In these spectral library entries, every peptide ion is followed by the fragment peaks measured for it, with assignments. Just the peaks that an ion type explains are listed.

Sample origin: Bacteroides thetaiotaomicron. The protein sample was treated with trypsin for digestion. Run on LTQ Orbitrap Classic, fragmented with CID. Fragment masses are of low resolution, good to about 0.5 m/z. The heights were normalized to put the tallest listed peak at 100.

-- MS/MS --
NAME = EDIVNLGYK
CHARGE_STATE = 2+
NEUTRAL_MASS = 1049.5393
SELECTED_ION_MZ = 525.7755
ProductMz     abundance (%) Annotation
-----------------------------------------
806.5         8             y7
693.5         39            y6
676.4         3             y6-NH3
666.4         35            b6-H2O
594.4         100           y5
553.3         10            b5-H2O
516.9         52            parent-H2O++
480.4         25            y4
403.8         9             y7++
367.3         37            y3
358.2         3             b3
340.1         13            b3-H2O
310.3         7             y2
245.2         3             b2
Confidence: near certain